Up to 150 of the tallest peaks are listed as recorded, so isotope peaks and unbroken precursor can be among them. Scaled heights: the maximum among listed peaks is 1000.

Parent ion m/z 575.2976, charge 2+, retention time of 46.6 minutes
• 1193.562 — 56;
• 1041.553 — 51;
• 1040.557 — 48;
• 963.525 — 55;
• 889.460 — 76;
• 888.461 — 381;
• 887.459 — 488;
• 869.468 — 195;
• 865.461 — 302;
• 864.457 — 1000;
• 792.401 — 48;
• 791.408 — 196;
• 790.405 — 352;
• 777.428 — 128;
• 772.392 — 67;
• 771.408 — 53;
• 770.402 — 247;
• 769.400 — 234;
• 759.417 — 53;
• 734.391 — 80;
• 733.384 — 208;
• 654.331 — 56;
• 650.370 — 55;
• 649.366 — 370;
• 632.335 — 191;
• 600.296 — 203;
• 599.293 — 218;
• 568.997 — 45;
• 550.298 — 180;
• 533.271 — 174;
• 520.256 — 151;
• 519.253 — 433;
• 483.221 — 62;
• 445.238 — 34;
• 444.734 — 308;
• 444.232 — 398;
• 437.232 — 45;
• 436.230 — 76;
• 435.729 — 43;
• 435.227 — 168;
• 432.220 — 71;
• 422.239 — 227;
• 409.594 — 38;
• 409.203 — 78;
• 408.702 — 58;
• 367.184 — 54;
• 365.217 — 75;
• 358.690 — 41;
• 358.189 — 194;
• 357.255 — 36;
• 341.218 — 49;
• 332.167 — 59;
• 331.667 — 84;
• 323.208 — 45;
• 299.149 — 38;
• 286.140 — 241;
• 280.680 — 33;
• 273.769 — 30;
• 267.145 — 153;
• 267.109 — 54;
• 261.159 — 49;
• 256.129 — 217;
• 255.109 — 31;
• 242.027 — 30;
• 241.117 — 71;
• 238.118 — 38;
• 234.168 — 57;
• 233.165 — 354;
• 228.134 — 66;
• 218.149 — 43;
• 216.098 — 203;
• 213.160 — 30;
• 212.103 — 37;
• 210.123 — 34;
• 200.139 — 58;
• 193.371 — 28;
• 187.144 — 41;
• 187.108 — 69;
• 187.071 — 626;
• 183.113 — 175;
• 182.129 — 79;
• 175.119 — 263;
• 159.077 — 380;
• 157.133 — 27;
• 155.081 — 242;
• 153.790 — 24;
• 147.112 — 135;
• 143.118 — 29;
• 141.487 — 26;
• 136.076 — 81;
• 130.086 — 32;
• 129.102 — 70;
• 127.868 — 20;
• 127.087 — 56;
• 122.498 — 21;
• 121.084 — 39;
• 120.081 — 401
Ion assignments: 120.081 [imm. F], 121.084 [imm. F isotope], 129.102 [y1-H2O], 130.086 [y1-NH3], 147.112 [y1], 159.077 [a2], 187.071 [b2], 200.139 [y2-H2O], 218.149 [y2], 286.140 [b3], 365.217 [y3], 422.239 [y4], 483.221 [b5-H2O], 533.271 [y5-NH3], 550.298 [y5], 632.335 [y6-NH3], 649.366 [y6], 650.370 [y6 isotope], 777.428 [y7], 864.457 [y8], 865.461 [y8 isotope], 963.525 [y9]
Matches: {"DAVSQVQGFAK": "high, 99%"}
Modifications: none | Chemical formula: C50H80N14O17 | Monoisotopic mass: 1148.5826 Da | Intensity explained: 36% | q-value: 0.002 | Protein: Peptidase S13 (THSYN_25675, A0A2K8UEH5) | Protein positions: 38-48 | Measured neutral mass: 1148.581 Da | Order not fixed by the main ion series: D1-A2

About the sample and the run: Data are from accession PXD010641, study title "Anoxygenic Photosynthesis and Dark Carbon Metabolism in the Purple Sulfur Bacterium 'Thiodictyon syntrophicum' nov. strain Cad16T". Taxonomy: Candidatus Thiodictyon syntrophicum str. Cad16. The sample: strain: Cad16T; genome: GCA_002813775.1; material: cells from in situ dialysis bag culture; medium: autotrophic Pfennig's medium II; setting: Lake Cadagno chemocline, in situ. The proteins underwent trypsin digestion. The spectra come from Q Exactive, and fragmentation was by HCD.